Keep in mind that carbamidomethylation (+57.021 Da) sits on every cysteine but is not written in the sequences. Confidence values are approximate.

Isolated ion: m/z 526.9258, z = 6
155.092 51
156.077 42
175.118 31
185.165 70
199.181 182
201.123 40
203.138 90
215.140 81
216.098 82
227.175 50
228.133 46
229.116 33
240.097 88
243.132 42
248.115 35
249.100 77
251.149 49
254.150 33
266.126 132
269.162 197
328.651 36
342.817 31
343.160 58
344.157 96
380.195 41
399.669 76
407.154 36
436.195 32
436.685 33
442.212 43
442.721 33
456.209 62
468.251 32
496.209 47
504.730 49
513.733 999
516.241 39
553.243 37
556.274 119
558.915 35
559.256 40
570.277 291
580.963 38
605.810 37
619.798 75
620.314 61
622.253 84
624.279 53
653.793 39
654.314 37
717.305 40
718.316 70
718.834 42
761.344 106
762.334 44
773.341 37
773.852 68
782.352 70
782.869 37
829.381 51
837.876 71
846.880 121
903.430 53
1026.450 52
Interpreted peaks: 269.162 -> y2; 468.251 -> y4; 782.352 -> y13^2; 846.880 -> y14^2; 903.430 -> y15^2; 266.126 -> b2; 399.669 -> b8^2; 456.209 -> b9^2; 1026.450 -> b10; 513.733 -> b10^2; 342.817 -> b10^3; 570.277 -> b11^2; 619.798 -> b12^2; 251.149 -> y2-H2O; 380.195 -> y3-NH3; 773.341 -> y13-H2O^2; 773.852 -> y13-NH3^2; 837.876 -> y14-H2O^2; 248.115 -> b2-H2O; 249.100 -> b2-NH3; 504.730 -> b10-H2O^2; 199.181 -> int(II-CO); 201.123 -> int(LD-CO); 215.140 -> int(IE-CO); 227.175 -> int(II); 228.133 -> int(GGL); 229.116 -> int(LD); 243.132 -> int(IE); 343.160 -> int(GGLD)
Hits: {"HQHGSHGGLDIVIIEQEDDSDRHLAQHL": "good, 90%"}
Chemical formula: C133H206N44O46 | Calculated mass: 3155.5133 Da | Explained intensity: 63% | Bonds covered: 11 of 27 | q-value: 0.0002 | From protein: Semenogelin-1 (SEMG1, P04279) | Residues: 426-453 | Protein's organism: Homo sapiens

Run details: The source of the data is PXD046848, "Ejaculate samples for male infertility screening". Material from Homo sapiens was analysed. Experimental condition: material: whole ejaculate; clinical group: healthy normozoospermic fertile. Proteolytic enzyme: trypsin. The peptides were measured on Q Exactive HF.